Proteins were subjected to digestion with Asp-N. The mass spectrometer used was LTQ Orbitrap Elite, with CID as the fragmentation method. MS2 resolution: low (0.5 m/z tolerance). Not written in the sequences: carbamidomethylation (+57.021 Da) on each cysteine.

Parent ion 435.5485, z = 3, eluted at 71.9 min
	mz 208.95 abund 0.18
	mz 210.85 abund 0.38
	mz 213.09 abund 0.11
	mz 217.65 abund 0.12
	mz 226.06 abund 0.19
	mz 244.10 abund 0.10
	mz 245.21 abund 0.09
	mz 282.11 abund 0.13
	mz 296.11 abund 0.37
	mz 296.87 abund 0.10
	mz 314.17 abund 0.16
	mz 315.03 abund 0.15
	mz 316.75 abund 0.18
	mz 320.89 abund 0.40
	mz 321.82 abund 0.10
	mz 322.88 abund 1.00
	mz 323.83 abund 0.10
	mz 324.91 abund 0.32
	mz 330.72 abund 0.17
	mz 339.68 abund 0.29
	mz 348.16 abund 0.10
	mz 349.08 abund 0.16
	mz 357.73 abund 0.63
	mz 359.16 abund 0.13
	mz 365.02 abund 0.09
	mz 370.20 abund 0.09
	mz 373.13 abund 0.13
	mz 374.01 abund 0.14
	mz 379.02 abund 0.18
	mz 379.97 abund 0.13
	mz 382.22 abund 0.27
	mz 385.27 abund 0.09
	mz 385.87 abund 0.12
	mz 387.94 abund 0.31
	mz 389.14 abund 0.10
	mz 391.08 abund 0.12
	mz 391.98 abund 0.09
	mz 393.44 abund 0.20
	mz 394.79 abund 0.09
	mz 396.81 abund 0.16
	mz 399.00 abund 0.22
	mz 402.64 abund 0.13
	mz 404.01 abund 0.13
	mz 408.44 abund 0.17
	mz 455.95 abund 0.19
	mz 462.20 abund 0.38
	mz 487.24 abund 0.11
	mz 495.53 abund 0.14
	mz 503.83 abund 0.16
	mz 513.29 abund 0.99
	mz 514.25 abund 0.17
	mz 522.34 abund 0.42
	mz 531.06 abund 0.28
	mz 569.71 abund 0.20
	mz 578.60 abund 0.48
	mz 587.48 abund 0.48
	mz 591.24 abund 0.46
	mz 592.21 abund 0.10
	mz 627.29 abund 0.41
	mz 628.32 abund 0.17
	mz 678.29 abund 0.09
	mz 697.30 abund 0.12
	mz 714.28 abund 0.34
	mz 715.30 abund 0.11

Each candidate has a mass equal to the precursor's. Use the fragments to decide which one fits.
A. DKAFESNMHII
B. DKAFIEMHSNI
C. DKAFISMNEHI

A, DKAFESNMHII. Matched fragment ions of the b and y series: 18 for A, 6 for B and 8 for C.

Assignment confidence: 99%
Ion assignments: 226.06: b2-H2O; 244.10: b2; 296.11: b5++; 314.17: y5++; 339.68: b6++; 357.73: y6++; 382.22: y3; 396.81: b7++; 462.20: b4 or b8++; 513.29: y4; 514.25: y4 13C; 587.48: b10++; 591.24: b5; 592.21: b5 13C; 627.29: y5; 628.32: y5 13C; 678.29: b6; 714.28: y6; 715.30: y6 13C